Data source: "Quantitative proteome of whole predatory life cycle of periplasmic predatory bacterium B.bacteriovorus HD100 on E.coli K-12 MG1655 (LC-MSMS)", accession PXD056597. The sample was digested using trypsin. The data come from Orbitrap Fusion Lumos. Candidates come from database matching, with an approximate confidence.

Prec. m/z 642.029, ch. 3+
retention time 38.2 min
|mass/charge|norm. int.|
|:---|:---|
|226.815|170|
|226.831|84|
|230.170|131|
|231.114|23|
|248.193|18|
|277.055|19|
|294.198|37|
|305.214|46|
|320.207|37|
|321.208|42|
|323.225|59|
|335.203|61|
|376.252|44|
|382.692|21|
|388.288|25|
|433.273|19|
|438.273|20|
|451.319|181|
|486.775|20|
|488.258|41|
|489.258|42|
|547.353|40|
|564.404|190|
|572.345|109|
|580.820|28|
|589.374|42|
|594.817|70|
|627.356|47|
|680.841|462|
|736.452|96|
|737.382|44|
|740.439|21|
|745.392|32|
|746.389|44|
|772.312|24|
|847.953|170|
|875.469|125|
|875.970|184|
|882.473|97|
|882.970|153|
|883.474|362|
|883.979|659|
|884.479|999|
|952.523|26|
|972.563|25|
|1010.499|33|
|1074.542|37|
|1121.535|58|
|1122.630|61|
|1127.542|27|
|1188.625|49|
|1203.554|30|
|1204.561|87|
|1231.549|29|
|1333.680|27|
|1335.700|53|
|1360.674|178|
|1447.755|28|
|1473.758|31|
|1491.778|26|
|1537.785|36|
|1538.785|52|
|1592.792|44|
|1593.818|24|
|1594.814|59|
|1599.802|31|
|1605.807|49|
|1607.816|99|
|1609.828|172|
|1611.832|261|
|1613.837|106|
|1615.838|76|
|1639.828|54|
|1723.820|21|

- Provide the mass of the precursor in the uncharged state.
  The m/z less the proton mass (1.00728), all multiplied by 3, is 1923.065 Da.

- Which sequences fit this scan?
  [+304.2071]-AGRPATNSEGDLK[+304.2071]
Assignment confidence: very strong, 99%
Also possible: none found

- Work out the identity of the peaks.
  m/z 305.21: cleaved tag
m/z 335.20: b4-17^2
m/z 376.25: b1
m/z 433.27: b2
m/z 451.32: y1
m/z 486.78: b7^2
m/z 564.40: y2
m/z 572.35: b3-17
m/z 589.37: b3
m/z 594.82: b9^2
m/z 680.84: b11^2
m/z 736.45: y4
m/z 737.38: b12^2
m/z 740.44: b5-17
m/z 952.52: y6
m/z 972.56: b7
m/z 1188.63: b9
m/z 1335.70: y10
m/z 1360.67: b11
m/z 1473.76: b12

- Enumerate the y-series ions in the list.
  y1, y2, y4, y6 and y10.

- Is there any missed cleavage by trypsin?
  None.

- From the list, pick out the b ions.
  b1, b2, b3, b7, b9, b11 and b12.